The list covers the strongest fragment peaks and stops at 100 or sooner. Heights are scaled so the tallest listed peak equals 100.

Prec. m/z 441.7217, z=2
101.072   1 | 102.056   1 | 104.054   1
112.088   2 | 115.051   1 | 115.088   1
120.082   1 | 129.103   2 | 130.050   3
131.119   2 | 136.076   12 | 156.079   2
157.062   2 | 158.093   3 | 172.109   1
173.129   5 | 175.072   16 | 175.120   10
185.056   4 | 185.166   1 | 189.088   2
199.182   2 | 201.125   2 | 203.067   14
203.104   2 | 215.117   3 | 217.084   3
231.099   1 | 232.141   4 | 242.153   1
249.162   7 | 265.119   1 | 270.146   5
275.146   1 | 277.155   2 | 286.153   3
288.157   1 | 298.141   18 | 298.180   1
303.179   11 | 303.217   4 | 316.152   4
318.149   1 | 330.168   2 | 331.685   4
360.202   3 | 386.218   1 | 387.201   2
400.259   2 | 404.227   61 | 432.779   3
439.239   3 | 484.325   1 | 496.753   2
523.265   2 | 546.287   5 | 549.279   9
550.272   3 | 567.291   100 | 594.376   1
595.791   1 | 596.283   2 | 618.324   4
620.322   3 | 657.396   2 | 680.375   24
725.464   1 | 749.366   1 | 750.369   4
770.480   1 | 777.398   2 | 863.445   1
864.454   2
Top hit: DSLYTAGR, near certain
Bond coverage: 6 of 7
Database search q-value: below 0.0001
Species: Nitratidesulfovibrio vulgaris
Precursor neutral mass: 881.429 Da
Fragment annotation: 112.088 R-NH3 immonium, 136.076 Y immonium, 158.093 y1-NH3, 173.129 int. SL-CO, 175.072 a2, 175.120 y1, 185.056 b2-H2O, 201.125 int. SL, 203.067 b2, 215.117 y2-NH3, 232.141 y2, 249.162 int. LY-CO, 265.119 int. YT, 275.146 y5-H2O++, 277.155 int. LY, 286.153 y3-NH3, 288.157 a3, 298.141 b3-H2O, 303.179 y3, 316.152 b3, 331.685 y6-H2O++, 386.218 y4-H2O, 387.201 y4-NH3, 404.227 y4, 549.279 y5-H2O, 567.291 y5, 680.375 y6

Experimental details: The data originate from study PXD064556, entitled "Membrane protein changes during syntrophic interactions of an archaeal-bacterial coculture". Organisms in this study: Nitratidesulfovibrio vulgaris str. Hildenborough and Methanococcus maripaludis S2. Sample conditions: material: whole cells; medium: CCMA medium, anaerobic, 37 °C; time: stationary phase. Peptides were generated by digestion with trypsin. Acquired on Orbitrap Exploris 480 with HCD.